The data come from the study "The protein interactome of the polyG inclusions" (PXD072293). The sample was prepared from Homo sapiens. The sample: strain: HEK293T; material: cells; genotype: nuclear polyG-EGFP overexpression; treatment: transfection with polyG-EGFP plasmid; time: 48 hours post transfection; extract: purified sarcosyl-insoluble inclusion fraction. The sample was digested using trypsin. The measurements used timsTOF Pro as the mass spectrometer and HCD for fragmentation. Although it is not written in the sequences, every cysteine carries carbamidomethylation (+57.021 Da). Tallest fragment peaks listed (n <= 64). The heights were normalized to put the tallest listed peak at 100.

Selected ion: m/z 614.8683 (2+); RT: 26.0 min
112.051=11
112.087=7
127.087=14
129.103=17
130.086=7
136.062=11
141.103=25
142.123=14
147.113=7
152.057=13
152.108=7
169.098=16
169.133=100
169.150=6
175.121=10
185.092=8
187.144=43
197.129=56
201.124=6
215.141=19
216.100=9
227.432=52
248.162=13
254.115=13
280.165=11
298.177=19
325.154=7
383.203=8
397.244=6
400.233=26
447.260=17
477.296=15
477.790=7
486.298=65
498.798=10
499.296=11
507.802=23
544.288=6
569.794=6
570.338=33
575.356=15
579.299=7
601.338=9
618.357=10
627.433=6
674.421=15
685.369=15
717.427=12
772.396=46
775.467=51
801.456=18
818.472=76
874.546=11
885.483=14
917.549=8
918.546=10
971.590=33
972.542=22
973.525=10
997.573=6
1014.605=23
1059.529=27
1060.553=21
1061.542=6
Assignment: ITPVTVK[+43.0058]AQTK
Conf.: strong
Elemental formula: C54H97N15O17; Share of listed intensity explained: 34%; Cleavages seen: 8 of 10; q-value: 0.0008; Protein match: Nucleolar and coiled-body phosphoprotein 1 (NOLC1, Q14978); Position in protein: 187-197; Observed mass: 1227.722 Da
Interpreted peaks: 129.103 = y1-18, 130.086 = y1-17, 147.113 = y1, 187.144 = a2, 197.129 = b2-18, 215.141 = b2, 248.162 = y2, 280.165 = int TPV-18, 298.177 = int TPV, 397.244 = int PVTV, 447.260 = y4, 498.798 = y9-18^2+, 499.296 = y9-17^2+, 507.802 = y9^2+, 601.338 = y5-17, 618.357 = y5, 717.427 = y6, 801.456 = y7-17, 818.472 = y7, 917.549 = y8, 997.573 = y9-17, 1014.605 = y9